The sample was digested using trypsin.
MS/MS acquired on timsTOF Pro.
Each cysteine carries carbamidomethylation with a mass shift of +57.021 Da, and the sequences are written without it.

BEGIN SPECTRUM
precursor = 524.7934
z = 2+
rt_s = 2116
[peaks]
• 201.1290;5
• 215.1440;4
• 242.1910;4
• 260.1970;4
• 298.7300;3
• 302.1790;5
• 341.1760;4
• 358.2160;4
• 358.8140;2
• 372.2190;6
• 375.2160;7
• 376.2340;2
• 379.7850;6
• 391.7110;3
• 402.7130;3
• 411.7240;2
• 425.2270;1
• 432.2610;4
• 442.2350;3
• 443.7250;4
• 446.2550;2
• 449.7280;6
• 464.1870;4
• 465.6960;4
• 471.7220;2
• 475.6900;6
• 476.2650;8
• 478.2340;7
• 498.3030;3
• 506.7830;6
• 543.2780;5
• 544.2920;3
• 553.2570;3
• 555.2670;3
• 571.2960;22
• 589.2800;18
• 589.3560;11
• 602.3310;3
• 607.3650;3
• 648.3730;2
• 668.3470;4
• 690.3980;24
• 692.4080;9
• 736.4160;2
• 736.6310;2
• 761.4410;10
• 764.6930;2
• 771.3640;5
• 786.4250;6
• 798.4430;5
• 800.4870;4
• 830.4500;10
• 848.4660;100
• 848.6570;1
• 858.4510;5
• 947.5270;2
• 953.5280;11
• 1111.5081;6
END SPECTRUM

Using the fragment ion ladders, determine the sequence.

The precursor sits at m/z 524.7934 with charge 2+, so the neutral mass is 1047.572 Da.

y series (read from the C-terminus; start 19.018, water plus a proton):
y2 260.1970: +241.1792 = a gap consistent with K + L/I
y3 375.2160: +115.0190 = D
y4 476.2650: +101.0490 = T
y5 589.3560: +113.0910 = L/I
y6 690.3980: +101.0420 = T
y7 761.4410: +71.0430 = A
y8 848.4660: +87.0250 = S
y9 947.5270: +99.0610 = V
The last y ion falls 101.05 short of MH+, which corresponds to T

Reading, N- to C-terminus: TVSATLTD[241.1792 Da] (unresolved stretches are given as masses). Read L as L or I.

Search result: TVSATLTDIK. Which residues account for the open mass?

- IK: calculated 241.179, observed 241.1792
Peptide mass: 1047.581 Da (calculated).

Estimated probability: 99%
Assigned peaks:
| m/z | ion |
|---|---|
| 260.1970 | y2 |
| 375.2160 | y3 |
| 476.2650 | y4 |
| 589.3560 | y5 |
| 690.3980 | y6 |
| 761.4410 | y7 |
| 848.4660 | y8 |
| 947.5270 | y9 |
| 372.2190 | y7-H2O^2+ |
| 830.4500 | y8-H2O |
| 341.1760 | b4-H2O |
| 442.2350 | b5-H2O |